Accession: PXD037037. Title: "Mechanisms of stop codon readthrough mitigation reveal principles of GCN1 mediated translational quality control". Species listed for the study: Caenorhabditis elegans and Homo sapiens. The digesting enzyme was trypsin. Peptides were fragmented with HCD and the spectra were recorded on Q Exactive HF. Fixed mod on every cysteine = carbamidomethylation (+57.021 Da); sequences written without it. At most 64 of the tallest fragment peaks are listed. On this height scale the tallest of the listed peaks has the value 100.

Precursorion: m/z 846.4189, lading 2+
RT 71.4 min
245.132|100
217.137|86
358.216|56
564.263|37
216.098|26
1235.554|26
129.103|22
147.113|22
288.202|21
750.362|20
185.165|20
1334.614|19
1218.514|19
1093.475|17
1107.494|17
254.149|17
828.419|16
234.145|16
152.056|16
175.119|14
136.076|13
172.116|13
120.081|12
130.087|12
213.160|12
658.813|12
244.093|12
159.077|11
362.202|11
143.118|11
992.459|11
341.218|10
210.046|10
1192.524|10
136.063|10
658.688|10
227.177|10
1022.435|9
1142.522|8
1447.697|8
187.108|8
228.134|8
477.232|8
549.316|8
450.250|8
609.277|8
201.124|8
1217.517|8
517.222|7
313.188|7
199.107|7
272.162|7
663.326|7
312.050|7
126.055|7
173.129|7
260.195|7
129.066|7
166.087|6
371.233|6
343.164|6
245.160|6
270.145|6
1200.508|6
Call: MILVQDNQSVSDQSK, near certain, 99%
Modifications: none; Error: +2.2 ppm; Matched intensity: 65%; Bond coverage: 12 of 14; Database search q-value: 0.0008; Source protein: K Homology domain-containing protein (fubl-1, Q17936); Residues: 188-202
Identified fragments: 129.103: y1-H2O; 130.087: y1-NH3; 147.113: y1; 185.165: int(LV-CO); 187.108: int(SV); 213.160: int(LV); 216.098: int(QS); 217.137: a2; 227.177: int(IL); 228.134: int(VQ); 234.145: y2; 244.093: int(QD); 245.132: b2; 341.218: int(LVQ); 358.216: b3; 362.202: y3; 477.232: y4; 564.263: y5; 609.277: y11-H2O++; 658.813: y12-H2O++; 663.326: y6; 750.362: y7; 992.459: y9; 1107.494: y10; 1217.517: y11-H2O; 1218.514: y11-NH3; 1235.554: y11; 1334.614: y12; 1447.697: y13